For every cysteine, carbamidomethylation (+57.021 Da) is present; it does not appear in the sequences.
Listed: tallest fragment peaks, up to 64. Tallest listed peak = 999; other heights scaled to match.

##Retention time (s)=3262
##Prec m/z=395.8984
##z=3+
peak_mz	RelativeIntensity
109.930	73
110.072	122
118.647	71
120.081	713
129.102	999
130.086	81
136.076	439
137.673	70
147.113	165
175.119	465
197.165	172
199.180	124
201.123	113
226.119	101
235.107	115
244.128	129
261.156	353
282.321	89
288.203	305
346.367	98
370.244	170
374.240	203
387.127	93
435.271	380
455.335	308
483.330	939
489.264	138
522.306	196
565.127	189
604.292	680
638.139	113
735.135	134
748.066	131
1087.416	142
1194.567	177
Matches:
  KIAGIVDDINK: very strong, 99%
PTMs: none
Elemental formula: C52H92N14O17
Theoretical neutral mass: 1184.6765 Da
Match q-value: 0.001
Organism: Drosophila melanogaster
Order not fixed by the main ion series: K1-G4
Assigned peaks: 129.102 y1-H2O | 130.086 y1-NH3 | 147.113 y1 | 244.128 y2-NH3 | 261.156 y2 | 370.244 b4 | 374.240 y3 | 455.335 a5 | 483.330 b5 | 489.264 y4 | 604.292 y5

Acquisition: Species: Drosophila melanogaster. Recorded for this sample: strain: w1118; material: sperm from seminal vesicles; time: 7 days old; medium: cornmeal medium. The enzyme used for digestion was trypsin. These spectra were measured on Q Exactive.